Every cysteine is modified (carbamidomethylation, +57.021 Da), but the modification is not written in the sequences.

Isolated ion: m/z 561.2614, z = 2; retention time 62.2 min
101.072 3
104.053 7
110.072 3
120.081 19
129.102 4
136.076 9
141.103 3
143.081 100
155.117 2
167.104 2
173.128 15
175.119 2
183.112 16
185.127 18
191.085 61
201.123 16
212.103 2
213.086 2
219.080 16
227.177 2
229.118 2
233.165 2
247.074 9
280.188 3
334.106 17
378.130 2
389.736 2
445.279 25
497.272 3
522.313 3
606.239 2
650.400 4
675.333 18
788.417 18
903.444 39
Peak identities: 185.127 [y1 +R(+10.01)] | 445.279 [y3 +FI] | 675.333 [y5 +DD] | 788.417 [y6 +I] | 903.444 [y7 +D] | 219.080 [b2 +SM] | 334.106 [b3 +D] | 191.085 [a2] | 201.123 [internal DI-CO] | 229.118 [internal DI] | 247.074 [internal MD] | 378.130 [internal DDF] | 104.053 [M immonium] | 120.081 [F immonium]
Match: SMDIDDFIR(+10.01)
Confidence: near certain, 99%
Mass error: -1.4 ppm
Backbone bonds with an ion: 5 of 8
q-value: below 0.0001
Taxon: Homo sapiens
Observed mass: 1120.508 Da

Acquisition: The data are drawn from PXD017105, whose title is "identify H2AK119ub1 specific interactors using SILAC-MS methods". Sample species: Homo sapiens. The proteins had been digested by trypsin. Fragmentation by HCD; spectra measured on Q Exactive.